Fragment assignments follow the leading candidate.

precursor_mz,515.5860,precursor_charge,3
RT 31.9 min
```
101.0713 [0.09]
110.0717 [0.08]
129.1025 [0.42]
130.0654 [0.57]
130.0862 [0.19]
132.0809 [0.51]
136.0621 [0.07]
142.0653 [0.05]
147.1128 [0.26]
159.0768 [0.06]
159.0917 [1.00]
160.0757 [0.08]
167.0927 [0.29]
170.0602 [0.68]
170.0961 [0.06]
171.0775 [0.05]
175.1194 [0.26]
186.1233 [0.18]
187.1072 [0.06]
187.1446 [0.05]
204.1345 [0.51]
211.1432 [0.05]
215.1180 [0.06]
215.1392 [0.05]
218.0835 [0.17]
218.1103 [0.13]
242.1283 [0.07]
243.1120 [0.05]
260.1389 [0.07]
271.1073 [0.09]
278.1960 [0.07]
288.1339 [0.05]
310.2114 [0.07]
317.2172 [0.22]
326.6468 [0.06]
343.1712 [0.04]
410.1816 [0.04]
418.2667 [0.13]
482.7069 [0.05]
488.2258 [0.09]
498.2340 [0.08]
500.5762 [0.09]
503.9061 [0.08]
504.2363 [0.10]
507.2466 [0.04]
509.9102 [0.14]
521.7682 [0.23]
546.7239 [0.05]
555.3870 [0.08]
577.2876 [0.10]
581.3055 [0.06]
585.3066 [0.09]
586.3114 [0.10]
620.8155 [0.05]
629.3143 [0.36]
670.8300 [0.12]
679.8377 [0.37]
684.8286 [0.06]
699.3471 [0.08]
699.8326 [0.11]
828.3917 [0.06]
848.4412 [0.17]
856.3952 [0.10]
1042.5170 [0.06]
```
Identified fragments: [(147.1128, "y1"), (204.1345, "y2"), (317.2172, "y3"), (418.2667, "y4"), (848.4412, "y8"), (521.7682, "y9++"), (629.3143, "y11++"), (679.8377, "y12++"), (288.1339, "b2"), (129.1025, "y1-H2O"), (130.0862, "y1-NH3"), (186.1233, "y2-H2O"), (187.1072, "y2-NH3"), (577.2876, "y10-NH3++"), (670.8300, "y12-H2O++"), (260.1389, "a2"), (509.9102, "p-NH3+++"), (187.1446, "int TL-CO"), (215.1392, "int TL"), (410.1816, "int SQH(cam)"), (101.0713, "Imm-Q"), (110.0717, "Imm-H"), (159.0917, "Imm-W")]
Proposed sequence: WTSQH(cam)SNTQTLGK (0.90)
Mods: carbamidomethylation on H5; Formula: C65H101N21O23; Intensity explained: 49%; Backbone bonds with an ion: 8 of 12; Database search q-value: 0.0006; Protein: La-related protein 1 (LARP1, Q6PKG0); Protein positions: 1084-1096; Protein's organism: Homo sapiens; Order taken from the database: S3-Q4, S6-Q9

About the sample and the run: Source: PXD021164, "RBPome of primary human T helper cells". This one is from Homo sapiens. Sample conditions: material: CD4+ T helper cells (TH0 culture); treatment: UV crosslinking; extract: oligo-dT RNA interactome capture eluate, RNase treated. The enzyme used for digestion was trypsin. Fragmentation: HCD; instrument: Q Exactive HF.